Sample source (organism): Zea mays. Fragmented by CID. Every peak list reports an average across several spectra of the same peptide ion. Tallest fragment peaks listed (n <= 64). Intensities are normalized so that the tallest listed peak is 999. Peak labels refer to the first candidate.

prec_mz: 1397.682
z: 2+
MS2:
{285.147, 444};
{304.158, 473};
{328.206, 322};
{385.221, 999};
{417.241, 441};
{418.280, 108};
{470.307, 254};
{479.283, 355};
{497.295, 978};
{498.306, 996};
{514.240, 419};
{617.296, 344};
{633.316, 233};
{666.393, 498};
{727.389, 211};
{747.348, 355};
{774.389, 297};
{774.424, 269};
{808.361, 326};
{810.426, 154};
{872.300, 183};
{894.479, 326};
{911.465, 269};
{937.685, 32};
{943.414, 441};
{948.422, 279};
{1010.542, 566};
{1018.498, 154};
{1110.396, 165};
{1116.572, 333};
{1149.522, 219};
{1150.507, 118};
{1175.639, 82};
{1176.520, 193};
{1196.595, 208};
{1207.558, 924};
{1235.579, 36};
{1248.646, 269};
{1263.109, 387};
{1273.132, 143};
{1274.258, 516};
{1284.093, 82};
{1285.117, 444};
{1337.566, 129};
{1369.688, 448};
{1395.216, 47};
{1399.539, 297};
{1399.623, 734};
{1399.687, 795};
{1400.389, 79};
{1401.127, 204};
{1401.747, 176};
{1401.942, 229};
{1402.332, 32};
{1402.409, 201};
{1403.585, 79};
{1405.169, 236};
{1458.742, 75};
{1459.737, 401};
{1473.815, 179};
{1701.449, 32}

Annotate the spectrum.
285.15 [b4] | 304.16 [y2] | 417.24 [y3] | 479.28 [b6-H2O] | 497.30 [b6] | 514.24 [internal PTDTV] | 633.32 [y5] | 747.35 [y6] | 810.43 [b9] | 911.47 [b10] | 948.42 [y8] | 1010.54 [b11] | 1149.52 [y20 2+] | 1176.52 [y10] | 1284.09 [y23 2+] | 1458.74 [b15]

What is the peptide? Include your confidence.
GAVGVIPTDTVYSVVC(cam)DLSNNESIER
Assignment confidence: very strong

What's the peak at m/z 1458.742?
Assignment for m/z 1458.742: b15, i.e. the first 15 residues (GAVGVIPTDTVYSVV), charge 1+.

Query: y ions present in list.
y2, y3, y5, y6, y8, y10, y20 and y23.

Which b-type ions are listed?
b4, b6, b9, b10, b11 and b15.